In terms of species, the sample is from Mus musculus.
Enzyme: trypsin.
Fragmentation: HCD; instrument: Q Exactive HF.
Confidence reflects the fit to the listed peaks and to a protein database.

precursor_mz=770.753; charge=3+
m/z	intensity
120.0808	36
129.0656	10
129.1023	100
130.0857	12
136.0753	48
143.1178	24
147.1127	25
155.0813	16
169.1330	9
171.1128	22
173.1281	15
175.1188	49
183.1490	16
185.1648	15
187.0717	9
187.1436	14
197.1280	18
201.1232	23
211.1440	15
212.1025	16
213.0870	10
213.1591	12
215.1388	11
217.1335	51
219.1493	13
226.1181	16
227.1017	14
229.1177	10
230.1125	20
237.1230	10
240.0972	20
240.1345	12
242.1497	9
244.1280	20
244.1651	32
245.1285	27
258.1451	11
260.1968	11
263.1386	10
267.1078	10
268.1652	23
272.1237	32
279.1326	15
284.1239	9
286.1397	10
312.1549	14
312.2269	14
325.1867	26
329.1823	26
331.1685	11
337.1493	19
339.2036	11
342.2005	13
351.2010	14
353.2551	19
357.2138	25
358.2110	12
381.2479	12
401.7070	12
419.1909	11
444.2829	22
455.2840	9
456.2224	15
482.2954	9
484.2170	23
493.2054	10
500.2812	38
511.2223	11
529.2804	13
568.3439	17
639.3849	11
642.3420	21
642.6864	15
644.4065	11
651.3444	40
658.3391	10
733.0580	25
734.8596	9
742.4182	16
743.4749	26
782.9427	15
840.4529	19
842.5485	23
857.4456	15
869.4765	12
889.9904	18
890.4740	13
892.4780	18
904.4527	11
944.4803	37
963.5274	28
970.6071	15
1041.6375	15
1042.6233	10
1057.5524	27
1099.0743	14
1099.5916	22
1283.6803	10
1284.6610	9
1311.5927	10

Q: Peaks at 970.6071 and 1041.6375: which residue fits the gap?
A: A gap of 71.0304 fits alanine (A), residue mass 71.0371.

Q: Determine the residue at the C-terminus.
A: K, lysine.

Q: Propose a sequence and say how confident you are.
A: IN(deam)GVFVDKEEHAQVVELVRK (firm, 99%)

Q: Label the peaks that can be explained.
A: 129.1023 = y1-H2O | 120.0808 = F immonium | 963.5274 = y16++ | 743.4749 = y6 | 147.1127 = y1 | 733.0580 = y19+++ | 842.5485 = y7 | 201.1232 = a2 | 840.4529 = y14++ | 889.9904 = y15++ | 857.4456 = b8-NH3 | 782.9427 = y13++ | 1041.6375 = y9 | 970.6071 = y8 | 1099.0743 = y19++ | 130.0857 = y1-NH3 | 258.1451 = a3 | 644.4065 = y5 | 229.1177 = b2 | 286.1397 = b3 | 734.8596 = b13++